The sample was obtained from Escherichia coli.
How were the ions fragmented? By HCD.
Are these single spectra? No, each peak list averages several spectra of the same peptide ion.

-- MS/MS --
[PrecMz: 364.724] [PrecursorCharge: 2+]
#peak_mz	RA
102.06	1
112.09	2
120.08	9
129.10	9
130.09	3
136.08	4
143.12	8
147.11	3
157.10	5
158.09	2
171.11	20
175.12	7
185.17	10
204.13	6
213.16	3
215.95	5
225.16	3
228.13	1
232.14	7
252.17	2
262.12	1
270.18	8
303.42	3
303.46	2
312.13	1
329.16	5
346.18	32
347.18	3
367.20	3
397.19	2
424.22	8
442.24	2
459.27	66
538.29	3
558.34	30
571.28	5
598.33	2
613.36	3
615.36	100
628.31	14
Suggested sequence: LGVLNGR - firm
Mods: none
Chemical formula: C31H57N11O9
Matched intensity: 79%
Backbone bonds with an ion: 6 of 6
Stretches of unproven order: none
Explained peaks: {"y(1)": 175.12, "y(2)": 232.14, "y(3)": 346.18, "y(4)": 459.27, "y(5)": 558.34, "y(6)": 615.36, "b(2)": 171.11, "b(3)": 270.18, "y(1)-NH3": 158.09, "y(3)-NH3": 329.16, "y(4)-NH3": 442.24, "y(6)-NH3": 598.33, "b(3)-H2O": 252.17, "a(2)": 143.12, "internal GV-CO": 129.10, "internal GV": 157.10, "internal VL-CO": 185.17, "internal VL": 213.16, "internal LN": 228.13, "R-NH3 immonium": 112.09}